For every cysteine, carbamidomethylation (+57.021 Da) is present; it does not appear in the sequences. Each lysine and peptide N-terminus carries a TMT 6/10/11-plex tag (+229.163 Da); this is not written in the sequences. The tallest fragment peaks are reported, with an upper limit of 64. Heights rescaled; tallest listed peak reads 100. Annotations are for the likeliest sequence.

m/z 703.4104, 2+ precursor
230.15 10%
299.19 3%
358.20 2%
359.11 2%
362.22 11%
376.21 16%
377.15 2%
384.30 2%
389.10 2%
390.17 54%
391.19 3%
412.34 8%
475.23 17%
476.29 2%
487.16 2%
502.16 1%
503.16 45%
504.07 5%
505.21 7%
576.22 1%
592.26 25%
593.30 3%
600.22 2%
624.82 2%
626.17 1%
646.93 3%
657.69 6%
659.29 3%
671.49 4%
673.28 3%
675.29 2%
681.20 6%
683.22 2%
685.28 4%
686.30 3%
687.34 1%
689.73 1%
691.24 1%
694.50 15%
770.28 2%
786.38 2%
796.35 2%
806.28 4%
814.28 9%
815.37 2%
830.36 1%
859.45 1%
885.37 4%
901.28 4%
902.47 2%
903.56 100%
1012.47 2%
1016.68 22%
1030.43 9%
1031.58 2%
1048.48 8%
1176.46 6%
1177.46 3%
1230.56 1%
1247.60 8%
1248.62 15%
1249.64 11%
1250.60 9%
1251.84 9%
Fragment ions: y1 +K = 376.21; y2 +E = 505.21; y3 +S = 592.26; y5 +TI = 806.28; y6 +P = 903.56; y7 +L = 1016.68; b1 +C = 390.17; b2 +L = 503.16; b5 +PTI = 814.28; b6 +S = 901.28; b7 +E = 1030.43; y6-18 = 885.37; b5-18 = 796.35; b7-18 = 1012.47; a1 = 362.22; a2 = 475.23; a4 = 673.28; a5 = 786.38; p-18^2+ = 694.50; y1 13C = 377.15; b1 13C = 391.19; b2 13C = 504.07; y3 13C = 593.30; b5 13C = 815.37; b6 13C = 902.47; b7 13C = 1031.58
Peptide call: CLPTISEK
Confidence: 98%
Could also be: n/a
Mods: only the fixed ones
Elemental formula: C56[13C]8H110N12[15N]2O18S
Monoisotopic mass: 1404.8052 Da
Intensity explained: 71%
Protein match: Cadherin EGF LAG seven-pass G-type receptor 2 (CELSR2, Q9HCU4)
Position in protein: 2843-2850
Organism: Homo sapiens
Residues whose order the peaks leave open: T4-I5

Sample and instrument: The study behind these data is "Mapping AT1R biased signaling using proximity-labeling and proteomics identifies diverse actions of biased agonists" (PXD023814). The sample was prepared from Homo sapiens. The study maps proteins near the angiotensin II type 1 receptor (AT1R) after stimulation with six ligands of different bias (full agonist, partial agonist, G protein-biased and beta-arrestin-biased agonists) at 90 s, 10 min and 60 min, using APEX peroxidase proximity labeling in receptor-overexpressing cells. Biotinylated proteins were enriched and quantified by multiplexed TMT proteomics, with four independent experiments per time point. Experimental condition: material: cells (streptavidin-enriched proximity-labeled proteins); genotype: doxycycline-inducible AT1R-APEX overexpression; extract: biotin-streptavidin enrichment; method: TMT multiplexed labeling, Orbitrap. The proteins underwent trypsin digestion. Frag. method: CID. MS2 resolution: low (0.5 m/z tolerance).